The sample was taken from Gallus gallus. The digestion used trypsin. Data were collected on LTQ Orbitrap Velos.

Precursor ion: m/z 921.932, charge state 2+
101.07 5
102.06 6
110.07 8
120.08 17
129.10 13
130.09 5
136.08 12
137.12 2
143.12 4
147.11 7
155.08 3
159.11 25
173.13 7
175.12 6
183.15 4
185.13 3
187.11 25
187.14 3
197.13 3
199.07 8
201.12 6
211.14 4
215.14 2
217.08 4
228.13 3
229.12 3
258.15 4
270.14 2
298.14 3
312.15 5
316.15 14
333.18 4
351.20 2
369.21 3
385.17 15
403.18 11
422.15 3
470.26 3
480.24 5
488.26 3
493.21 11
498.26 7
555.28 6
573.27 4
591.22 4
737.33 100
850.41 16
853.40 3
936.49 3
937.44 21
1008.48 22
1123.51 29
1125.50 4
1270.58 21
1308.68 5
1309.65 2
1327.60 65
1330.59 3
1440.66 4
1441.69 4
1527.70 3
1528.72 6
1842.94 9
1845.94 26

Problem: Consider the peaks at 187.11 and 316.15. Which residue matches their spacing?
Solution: A gap of 129.04 fits glutamate (E), residue mass 129.04.

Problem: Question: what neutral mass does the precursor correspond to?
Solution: The m/z less the proton mass (1.00728), all multiplied by 2, is 1841.849 Da.

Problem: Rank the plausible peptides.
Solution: SVESLGFDASLPFC(+57.02)GEK
Confidence: 99%

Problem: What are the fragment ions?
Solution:
* 147.11 = y1 +K
* 333.18 = y3 +GE
* 493.21 = y4 +C(+57.02)
* 737.33 = y6 +PF
* 850.41 = y7 +L
* 937.44 = y8 +S
* 1008.48 = y9 +A
* 1123.51 = y10 +D
* 1270.58 = y11 +F
* 1327.60 = y12 +G
* 1527.70 = y14 +SL
* 187.11 = b2 +SV
* 316.15 = b3 +E
* 403.18 = b4 +S
* 129.10 = y1-H2O
* 130.09 = y1-NH3
* 258.15 = y2-H2O
* 298.14 = b3-H2O
* 385.17 = b4-H2O
* 498.26 = b5-H2O
* 555.28 = b6-H2O
* 159.11 = a2
* 173.13 = int. SL-CO
* 183.15 = int. LP-CO
* 199.07 = int. ES-H2O
* 201.12 = int. SL
* 211.14 = int. LP
* 217.08 = int. ES
* 229.12 = int. VE
* 369.21 = int. ASLP
* 591.22 = int. PFC(+57.02)GE
* 102.06 = E immonium
* 120.08 = F immonium

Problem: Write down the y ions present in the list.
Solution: y1, y3, y4, y6, y7, y8, y9, y10, y11, y12 and y14.

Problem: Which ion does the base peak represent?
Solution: That's y6 at m/z 737.33, in other words the last 6 residues (PFCGEK), charge 1+.